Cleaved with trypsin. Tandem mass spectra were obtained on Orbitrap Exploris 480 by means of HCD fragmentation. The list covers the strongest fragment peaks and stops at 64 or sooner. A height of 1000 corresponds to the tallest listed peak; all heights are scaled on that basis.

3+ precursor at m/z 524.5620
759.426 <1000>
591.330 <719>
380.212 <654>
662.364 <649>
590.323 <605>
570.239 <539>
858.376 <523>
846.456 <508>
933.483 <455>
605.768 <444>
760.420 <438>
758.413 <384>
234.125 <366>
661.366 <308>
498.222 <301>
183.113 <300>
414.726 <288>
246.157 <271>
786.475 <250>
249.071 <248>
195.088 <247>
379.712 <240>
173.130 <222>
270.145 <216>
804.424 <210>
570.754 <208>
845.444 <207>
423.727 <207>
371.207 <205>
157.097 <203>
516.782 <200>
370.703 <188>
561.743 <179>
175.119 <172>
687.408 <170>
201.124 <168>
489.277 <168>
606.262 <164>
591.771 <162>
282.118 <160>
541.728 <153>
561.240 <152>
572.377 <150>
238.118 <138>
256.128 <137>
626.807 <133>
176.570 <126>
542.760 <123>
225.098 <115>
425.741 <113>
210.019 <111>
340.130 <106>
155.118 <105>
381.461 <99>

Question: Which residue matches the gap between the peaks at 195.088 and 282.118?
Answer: The gap comes to 87.030. The residue that fits is serine (S), residue mass 87.032.

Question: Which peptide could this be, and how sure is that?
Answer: HGSYENAVHSGALDD [99%]

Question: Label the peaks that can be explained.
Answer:
  570.239 b11^2
  858.376 b8
  605.768 b12^2
  498.222 b9^2
  249.071 y2
  195.088 b2
  561.743 b11-NH3^2
  282.118 b3
  541.728 b10^2
  561.240 b11-H2O^2
Another precursor seems to contribute: LSSPATLNSR, charge 2, m/z 523.29; its peaks: y1 175.119, b2 201.124, y4 489.277, y5 590.323, y6 661.366, y7 758.413, y8 845.444